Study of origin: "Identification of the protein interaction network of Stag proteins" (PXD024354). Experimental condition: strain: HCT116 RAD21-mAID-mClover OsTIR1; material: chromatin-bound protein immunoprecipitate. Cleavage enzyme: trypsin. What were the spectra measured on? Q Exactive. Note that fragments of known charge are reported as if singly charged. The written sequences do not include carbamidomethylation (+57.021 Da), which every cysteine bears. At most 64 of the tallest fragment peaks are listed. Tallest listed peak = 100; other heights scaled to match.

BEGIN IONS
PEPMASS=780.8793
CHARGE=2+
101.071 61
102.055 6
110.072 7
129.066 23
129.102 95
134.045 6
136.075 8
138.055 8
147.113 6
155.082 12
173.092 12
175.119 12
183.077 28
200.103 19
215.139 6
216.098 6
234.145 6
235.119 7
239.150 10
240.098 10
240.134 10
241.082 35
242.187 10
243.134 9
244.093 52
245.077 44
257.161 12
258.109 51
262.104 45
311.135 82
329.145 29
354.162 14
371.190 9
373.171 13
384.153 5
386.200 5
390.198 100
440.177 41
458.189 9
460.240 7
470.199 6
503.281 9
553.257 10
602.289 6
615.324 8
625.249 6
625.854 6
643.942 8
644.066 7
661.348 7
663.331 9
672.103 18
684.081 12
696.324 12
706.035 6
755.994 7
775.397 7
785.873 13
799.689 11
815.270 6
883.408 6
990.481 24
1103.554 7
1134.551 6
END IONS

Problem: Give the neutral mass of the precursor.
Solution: 1559.744 Da = 2 × (m/z − 1.00728).

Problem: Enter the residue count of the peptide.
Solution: It contains 14 residues.

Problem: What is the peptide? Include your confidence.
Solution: EAQELSQNSAIKQD
Confidence: almost certain

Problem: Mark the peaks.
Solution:
101.071 immonium Q
102.055 a1
134.045 y1
173.092 a2
183.077 b2-H2O
200.103 internal AQ
215.139 internal EL-CO
216.098 internal SQ
240.098 internal QE-H2O
242.187 internal IK
243.134 internal EL
244.093 y2-H2O
245.077 y2-NH3
257.161 internal KQ
258.109 internal QE
262.104 y2
311.135 b3-H2O
329.145 b3
371.190 internal QEL
373.171 y3-NH3
386.200 internal NSAI
390.198 y3
440.177 b4-H2O
458.189 b4
503.281 y4
553.257 b5-H2O
661.348 y6
775.397 y7
990.481 y9
1103.554 y10

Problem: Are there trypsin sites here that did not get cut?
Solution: No cut occurred after K12, so the count is 1.

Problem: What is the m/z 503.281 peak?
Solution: mz=503.281; ion=y4; description=the last 4 residues (IKQD), charge 1+

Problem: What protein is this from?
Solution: Nucleolar RNA helicase 2 (DDX21, Q9NR30), residues 450 to 463.

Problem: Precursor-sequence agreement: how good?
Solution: The deviation from the calculated m/z of 780.8786 is +0.8 ppm.